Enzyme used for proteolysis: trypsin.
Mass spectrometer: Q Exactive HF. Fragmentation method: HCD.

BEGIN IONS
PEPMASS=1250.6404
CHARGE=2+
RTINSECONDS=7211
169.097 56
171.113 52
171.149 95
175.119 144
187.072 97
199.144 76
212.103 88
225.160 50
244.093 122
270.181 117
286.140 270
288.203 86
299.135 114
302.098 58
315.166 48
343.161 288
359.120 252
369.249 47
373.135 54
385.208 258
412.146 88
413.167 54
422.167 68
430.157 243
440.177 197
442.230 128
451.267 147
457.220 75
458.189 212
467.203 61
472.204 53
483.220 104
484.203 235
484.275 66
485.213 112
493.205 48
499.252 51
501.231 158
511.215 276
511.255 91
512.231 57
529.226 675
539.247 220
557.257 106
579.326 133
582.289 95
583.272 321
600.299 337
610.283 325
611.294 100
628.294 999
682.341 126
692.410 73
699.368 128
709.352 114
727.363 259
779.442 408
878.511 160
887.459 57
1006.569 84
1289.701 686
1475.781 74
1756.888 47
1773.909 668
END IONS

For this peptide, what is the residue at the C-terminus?
R = arginine.

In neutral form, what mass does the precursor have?
First m/z − 1.00728, then × 2: 2499.266 Da.

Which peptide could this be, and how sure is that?
VVGGEDAVPNSWPWQVSLQYLR
Confidence in the match: 99%
Close rivals: n/a

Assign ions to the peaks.
* 175.119 = y1
* 288.203 = y2
* 451.267 = y3
* 579.326 = y4
* 692.410 = y5
* 779.442 = y6
* 878.511 = y7
* 1006.569 = y8
* 1289.701 = y10
* 1475.781 = y11
* 1773.909 = y14
* 887.459 = y14^2+
* 199.144 = b2
* 442.230 = b5
* 557.257 = b6
* 628.294 = b7
* 727.363 = b8
* 1756.888 = y14-17
* 539.247 = b6-18
* 610.283 = b7-18
* 709.352 = b8-18
* 171.149 = a2
* 600.299 = a7
* 699.368 = a8
* 171.113 = internal AV
* 187.072 = internal GE
* 212.103 = internal PN
* 244.093 = internal GGE
* 286.140 = internal DAV
* 299.135 = internal PNS
* 302.098 = internal GED
* 315.166 = internal QVS
* 343.161 = internal VGGE
* 359.120 = internal GGED
* 373.135 = internal GEDA
* 485.213 = internal PNSW

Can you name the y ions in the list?
y1, y2, y3, y4, y5, y6, y7, y8, y10, y11 and y14.

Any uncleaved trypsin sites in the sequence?
None present.

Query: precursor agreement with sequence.
m/z calculated: 1250.6346. Resulting error: +4.6 ppm.